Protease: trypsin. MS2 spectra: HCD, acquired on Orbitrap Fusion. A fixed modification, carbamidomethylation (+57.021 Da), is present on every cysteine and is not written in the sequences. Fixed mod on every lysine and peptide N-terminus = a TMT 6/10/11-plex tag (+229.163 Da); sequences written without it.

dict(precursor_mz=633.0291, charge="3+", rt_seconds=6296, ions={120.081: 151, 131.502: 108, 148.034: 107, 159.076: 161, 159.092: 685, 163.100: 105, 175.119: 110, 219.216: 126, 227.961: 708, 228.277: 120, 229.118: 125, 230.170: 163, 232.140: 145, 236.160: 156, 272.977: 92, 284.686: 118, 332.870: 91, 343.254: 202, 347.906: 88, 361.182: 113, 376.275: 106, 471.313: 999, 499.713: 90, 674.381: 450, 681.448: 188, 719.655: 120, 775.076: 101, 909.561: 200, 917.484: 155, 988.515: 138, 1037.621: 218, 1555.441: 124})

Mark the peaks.
175.12  y1 +R
232.14  y2 +G
361.18  y3 +E
674.38  y6 +TLV
917.48  y8 +GW
988.52  y9 +A
343.25  b1 +L
471.31  b2 +Q
681.45  b4 +PL
909.56  b6 +LD
1037.62  b8 +AG
229.12  internal-LD
159.09  Imm-W
230.17  intact tag

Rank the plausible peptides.
LQPLLDAGWTLVEGR (99%)

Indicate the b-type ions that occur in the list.
b1, b2, b4, b6 and b8.

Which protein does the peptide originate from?
Pterin-4-alpha-carbinolamine dehydratase (Pcd, O76454), residues 105 to 119.